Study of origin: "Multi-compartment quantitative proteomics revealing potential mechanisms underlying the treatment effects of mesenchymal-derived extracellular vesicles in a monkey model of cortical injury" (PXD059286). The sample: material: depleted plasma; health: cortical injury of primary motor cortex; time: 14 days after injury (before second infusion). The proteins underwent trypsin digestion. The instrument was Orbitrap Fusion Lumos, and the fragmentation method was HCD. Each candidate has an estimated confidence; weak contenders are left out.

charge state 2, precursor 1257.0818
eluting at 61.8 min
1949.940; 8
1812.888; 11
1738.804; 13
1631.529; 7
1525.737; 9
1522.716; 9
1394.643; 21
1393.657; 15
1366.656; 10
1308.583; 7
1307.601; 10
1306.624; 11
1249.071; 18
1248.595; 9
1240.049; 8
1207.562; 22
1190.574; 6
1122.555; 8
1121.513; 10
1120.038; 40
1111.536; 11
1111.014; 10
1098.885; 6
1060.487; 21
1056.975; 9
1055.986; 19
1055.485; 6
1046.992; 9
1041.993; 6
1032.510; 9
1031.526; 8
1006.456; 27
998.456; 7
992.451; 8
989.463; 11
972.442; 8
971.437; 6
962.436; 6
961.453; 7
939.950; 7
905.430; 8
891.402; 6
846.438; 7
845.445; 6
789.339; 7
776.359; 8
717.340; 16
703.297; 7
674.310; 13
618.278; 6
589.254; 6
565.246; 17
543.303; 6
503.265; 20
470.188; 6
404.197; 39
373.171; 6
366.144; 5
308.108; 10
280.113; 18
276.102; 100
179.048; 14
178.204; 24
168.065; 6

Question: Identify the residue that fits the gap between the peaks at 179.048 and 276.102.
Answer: The interval measures 97.054 and matches proline (P), residue mass 97.053.

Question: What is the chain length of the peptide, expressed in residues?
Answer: The peptide is 21 residues long.

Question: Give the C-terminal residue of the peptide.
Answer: Cysteine [C].

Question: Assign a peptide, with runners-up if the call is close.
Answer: C(+57.02)FKEHSSLAFWKTDASDVKPC(+57.02) [99%]

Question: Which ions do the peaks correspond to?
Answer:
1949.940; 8 ?
1812.888; 11 ?
1738.804; 13 ?
1631.529; 7 ?
1525.737; 9 ?
1522.716; 9 ?
1394.643; 21 ?
1393.657; 15 b11
1366.656; 10 ?
1308.583; 7 ?
1307.601; 10 ?
1306.624; 11 y11
1249.071; 18 ?
1248.595; 9 ?
1240.049; 8 ?
1207.562; 22 b10
1190.574; 6 ?
1122.555; 8 ?
1121.513; 10 ?
1120.038; 40 ?
1111.536; 11 ?
1111.014; 10 b19-NH3(2+)
1098.885; 6 ?
1060.487; 21 b9
1056.975; 9 ?
1055.986; 19 ?
1055.485; 6 b18(2+)
1046.992; 9 b18-NH3(2+)
1041.993; 6 ?
1032.510; 9 ?
1031.526; 8 ?
1006.456; 27 ?
998.456; 7 ?
992.451; 8 y9
989.463; 11 b8
972.442; 8 b8-NH3
971.437; 6 b8-H2O
962.436; 6 ?
961.453; 7 a8
939.950; 7 ?
905.430; 8 ?
891.402; 6 y8
846.438; 7 ?
845.445; 6 ?
789.339; 7 b6
776.359; 8 y7
717.340; 16 ?
703.297; 7 ?
674.310; 13 ?
618.278; 6 ?
589.254; 6 ?
565.246; 17 b4
543.303; 6 ?
503.265; 20 y4
470.188; 6 ?
404.197; 39 y3
373.171; 6 int(ASDV)
366.144; 5 ?
308.108; 10 b2
280.113; 18 a2
276.102; 100 y2
179.048; 14 y1
178.204; 24 ?
168.065; 6 ?

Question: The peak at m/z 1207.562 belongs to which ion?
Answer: At m/z 1207.562: b10, corresponding to the first 10 residues (CFKEHSSLAF), charge 1+.

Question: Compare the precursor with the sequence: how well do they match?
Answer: The error is -1.0 ppm, given a calculated m/z of 1257.0830.

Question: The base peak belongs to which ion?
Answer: m/z 276.102, ion y2, the last 2 residues (PC), charge 1+.